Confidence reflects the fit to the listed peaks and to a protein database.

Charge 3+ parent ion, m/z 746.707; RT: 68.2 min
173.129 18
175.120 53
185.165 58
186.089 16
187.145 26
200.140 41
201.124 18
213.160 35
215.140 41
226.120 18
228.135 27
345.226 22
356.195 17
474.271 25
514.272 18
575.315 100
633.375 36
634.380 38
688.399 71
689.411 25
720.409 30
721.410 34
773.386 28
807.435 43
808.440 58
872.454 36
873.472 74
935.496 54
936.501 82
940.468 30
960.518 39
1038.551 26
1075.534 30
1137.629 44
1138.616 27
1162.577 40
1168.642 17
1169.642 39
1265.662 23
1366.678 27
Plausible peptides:
1. ITGSPPGYVGFSDSGQLTEAVR	99%
Measured neutral mass: 2237.099 Da
Annotated peaks:
175.12 → y1
186.09 → GQ internal
187.15 → a2
215.14 → b2
345.23 → y3
474.27 → y4
514.27 → PPGYV internal
575.32 → y5
688.40 → y6
773.39 → b8
872.45 → b9
873.47 → y8
940.47 → y18(2+)
960.52 → y9
1075.53 → y10
1162.58 → y11
1366.68 → y13

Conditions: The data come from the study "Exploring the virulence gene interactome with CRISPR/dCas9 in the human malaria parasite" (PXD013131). Sample species: Plasmodium falciparum 3D7. Sample details: strain: 3D7. Digestion was done with trypsin. Which instrument and fragmentation? Q Exactive HF-X and HCD.